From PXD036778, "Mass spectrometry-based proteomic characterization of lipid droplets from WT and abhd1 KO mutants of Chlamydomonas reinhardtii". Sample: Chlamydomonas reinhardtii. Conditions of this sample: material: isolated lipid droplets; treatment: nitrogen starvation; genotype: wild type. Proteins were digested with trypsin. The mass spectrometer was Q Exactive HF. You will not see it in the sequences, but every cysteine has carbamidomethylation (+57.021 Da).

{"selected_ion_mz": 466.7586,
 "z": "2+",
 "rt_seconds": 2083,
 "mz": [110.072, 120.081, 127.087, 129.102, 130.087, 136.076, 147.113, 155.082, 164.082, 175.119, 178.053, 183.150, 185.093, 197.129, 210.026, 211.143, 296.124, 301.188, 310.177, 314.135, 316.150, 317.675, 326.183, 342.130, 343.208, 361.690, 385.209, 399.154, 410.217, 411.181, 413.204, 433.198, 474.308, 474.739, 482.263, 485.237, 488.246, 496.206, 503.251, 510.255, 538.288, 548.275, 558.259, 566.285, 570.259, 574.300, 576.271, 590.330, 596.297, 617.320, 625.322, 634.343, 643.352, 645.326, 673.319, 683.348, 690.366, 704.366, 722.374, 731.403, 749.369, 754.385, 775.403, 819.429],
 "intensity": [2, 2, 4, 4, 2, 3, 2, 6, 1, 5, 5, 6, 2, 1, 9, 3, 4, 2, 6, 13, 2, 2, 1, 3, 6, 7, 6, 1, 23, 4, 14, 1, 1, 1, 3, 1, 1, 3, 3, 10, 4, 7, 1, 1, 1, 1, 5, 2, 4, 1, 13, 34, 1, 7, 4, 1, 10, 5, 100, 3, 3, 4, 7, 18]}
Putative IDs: {"LPPSEVYK": "firm"}
Intensity explained: 60%
Backbone bonds with an ion: 6 of 7
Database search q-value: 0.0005
Neutral mass: 931.503 Da
Stretches of unproven order: E5-V6
Identified fragments: y1 +K at 147.113, y2 +Y at 310.177, y4 +EV at 538.288, y5 +S at 625.322, y6 +P at 722.374, y6(2+) at 361.690, y7 +P at 819.429, y7(2+) at 410.217, b2 +LP at 211.143, y1-18 at 129.102, y1-17 at 130.087, y6-18 at 704.366, a2 at 183.150, int. PS at 185.093, int. PSE-18 at 296.124, int. PSE at 314.135, int. SEV at 316.150, int. PSEV at 413.204, int. PPSEV at 510.255, int. PSEVY at 576.271, int. PPSEVY at 673.319, Imm-Y at 136.076